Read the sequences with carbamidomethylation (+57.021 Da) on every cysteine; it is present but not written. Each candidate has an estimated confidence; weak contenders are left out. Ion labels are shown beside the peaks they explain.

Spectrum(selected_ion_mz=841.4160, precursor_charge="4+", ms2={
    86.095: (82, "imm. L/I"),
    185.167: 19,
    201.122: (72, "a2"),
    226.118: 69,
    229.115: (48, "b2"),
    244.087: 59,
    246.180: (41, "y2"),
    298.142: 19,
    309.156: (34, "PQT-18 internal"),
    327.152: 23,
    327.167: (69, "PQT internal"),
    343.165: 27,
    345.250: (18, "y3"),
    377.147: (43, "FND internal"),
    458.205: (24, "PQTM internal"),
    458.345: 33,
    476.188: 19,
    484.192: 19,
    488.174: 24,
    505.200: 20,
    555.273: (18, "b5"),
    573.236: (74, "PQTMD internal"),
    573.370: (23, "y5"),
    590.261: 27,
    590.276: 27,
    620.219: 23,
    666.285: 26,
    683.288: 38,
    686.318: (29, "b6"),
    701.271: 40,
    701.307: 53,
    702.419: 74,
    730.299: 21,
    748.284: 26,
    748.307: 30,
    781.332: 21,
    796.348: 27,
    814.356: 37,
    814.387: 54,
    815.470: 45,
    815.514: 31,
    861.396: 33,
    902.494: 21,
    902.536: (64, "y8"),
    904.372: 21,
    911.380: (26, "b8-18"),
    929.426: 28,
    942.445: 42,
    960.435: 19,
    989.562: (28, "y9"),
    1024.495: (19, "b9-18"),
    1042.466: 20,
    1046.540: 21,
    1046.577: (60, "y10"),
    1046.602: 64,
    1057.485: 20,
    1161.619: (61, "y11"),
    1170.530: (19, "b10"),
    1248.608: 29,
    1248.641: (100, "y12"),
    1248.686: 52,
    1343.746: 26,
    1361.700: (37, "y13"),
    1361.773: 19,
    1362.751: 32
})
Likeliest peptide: DLPQTMDQIQDQFNDLVISDGSSLEDLVVK
Probability correct: 0.90
Close rivals: none in contention
PTMs: none | Elemental formula: C144H232N36O54S | Calculated monoisotopic mass: 3361.6235 Da | Precursor error: +3.4 ppm | Share of listed intensity explained: 42% | Bond coverage: 13 of 29 | Organism: Homo sapiens | Measured neutral mass: 3361.635 Da | Residues the ladder does not order: D1-L2, P3-T5, D7-Q10, D11-V17, S23-E25, D26-L27, V29-K30

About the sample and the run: The biological material was derived from Homo sapiens. The sample: material: induced pluripotent stem cells; strain: 32R1-P32. Digested with trypsin. Note that the instrument was TripleTOF 5600.